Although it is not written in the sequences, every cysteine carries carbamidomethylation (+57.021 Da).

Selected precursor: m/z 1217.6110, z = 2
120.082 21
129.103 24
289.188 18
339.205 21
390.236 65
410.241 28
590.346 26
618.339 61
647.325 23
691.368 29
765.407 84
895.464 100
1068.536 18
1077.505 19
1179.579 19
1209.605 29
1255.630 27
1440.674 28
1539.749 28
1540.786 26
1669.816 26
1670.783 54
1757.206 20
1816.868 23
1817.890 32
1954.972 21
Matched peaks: y3 +AAK 289.188; y4 +T 390.236; y7 +SDV 691.368; y9 +GF 895.464; y12 +NFV 1255.630; y16 1669.816; y17 +F 1816.868; b4 410.241; b6 +AH 618.339; b7 +F 765.407; b11 1179.579; b12++ +N 647.325; b13 +F 1440.674; b14 +V 1539.749; y1-H2O 129.103; a6 590.346; int(PIQ) 339.205; immonium F 120.082
Candidate: APIQAHFGELDNFVGFSDVTAAK
Chance of being right: 90%
Alternative assignments: none
Chemical formula: C111H164N28O34; Monoisotopic mass: 2433.1965 Da; Precursor mass error: +4.5 ppm; Share of listed intensity explained: 75%; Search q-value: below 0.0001; Residues the ladder does not order: A1-Q4, A5-H6, G8-D11, G15-F16, S17-V19, A21-K23

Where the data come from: The sample was sourced from Arabidopsis thaliana. Recorded for this sample: strain: Col-0; genotype: wild type; material: seedlings (cotyledons); treatment: lincomycin; time: 6 days after sowing; extract: soluble protein fraction. Protein digestion was performed with trypsin. Run on Q Exactive.